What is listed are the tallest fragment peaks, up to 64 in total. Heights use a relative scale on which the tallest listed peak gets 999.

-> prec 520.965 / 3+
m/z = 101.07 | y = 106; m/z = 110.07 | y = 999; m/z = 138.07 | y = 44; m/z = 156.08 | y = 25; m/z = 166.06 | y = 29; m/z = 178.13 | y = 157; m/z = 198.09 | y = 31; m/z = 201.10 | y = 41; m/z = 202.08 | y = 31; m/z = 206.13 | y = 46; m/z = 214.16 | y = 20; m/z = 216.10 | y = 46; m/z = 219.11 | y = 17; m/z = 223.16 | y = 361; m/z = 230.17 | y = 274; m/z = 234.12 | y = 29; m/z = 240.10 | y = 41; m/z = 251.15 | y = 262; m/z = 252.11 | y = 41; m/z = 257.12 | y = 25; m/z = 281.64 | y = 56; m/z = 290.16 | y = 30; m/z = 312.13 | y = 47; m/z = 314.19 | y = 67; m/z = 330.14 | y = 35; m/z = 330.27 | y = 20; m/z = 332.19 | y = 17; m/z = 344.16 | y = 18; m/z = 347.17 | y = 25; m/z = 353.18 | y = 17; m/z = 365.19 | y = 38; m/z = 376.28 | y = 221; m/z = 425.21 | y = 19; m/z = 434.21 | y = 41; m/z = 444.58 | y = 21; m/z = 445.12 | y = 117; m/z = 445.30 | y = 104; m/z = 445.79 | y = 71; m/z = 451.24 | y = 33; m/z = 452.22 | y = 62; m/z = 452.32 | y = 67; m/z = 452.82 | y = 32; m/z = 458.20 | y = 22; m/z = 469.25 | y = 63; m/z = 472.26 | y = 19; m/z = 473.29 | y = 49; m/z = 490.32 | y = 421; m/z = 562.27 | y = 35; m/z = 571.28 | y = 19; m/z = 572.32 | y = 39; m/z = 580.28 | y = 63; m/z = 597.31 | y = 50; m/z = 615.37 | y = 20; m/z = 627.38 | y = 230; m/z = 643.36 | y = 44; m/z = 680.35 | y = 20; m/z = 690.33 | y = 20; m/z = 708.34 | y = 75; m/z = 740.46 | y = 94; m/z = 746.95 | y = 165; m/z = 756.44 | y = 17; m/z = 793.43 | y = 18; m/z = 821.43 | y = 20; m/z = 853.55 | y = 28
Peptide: HLGGSQQLLHNK[+229.1629]
Confidence: firm, 99%
Also possible: none close
Elemental formula: C65[13C]4H114N21[15N]O19
Theoretical neutral mass: 1559.8735 Da
Intensity explained: 72%
Backbone bonds with an ion: 9 of 11
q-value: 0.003
Species: Homo sapiens
Fragment matches: 101.07 (immonium Q), 110.07 (immonium H), 198.09 (int. SQ-H2O), 202.08 (int. GGS), 216.10 (int. SQ), 223.16 (a2), 230.17 (tag ion), 251.15 (b2), 252.11 (int. HN), 257.12 (int. QQ), 281.64 (b6-H2O++), 290.16 (b3-H2O), 314.19 (y3++), 330.14 (int. GGSQ), 344.16 (int. SQQ), 365.19 (b4), 376.28 (y1), 434.21 (b5-H2O), 452.22 (b5), 473.29 (y2-NH3), 490.32 (y2), 562.27 (b6-H2O), 580.28 (b6), 627.38 (y3), 680.35 (a7), 690.33 (b7-H2O), 708.34 (b7), 740.46 (y4), 793.43 (a8), 821.43 (b8), 853.55 (y5)

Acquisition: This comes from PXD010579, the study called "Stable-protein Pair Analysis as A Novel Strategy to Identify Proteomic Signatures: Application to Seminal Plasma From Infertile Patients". Sample species: Homo sapiens. Recorded for this sample: material: seminal plasma. Peptides were produced with trypsin as the protease. Data were collected with HCD fragmentation on LTQ Orbitrap Velos.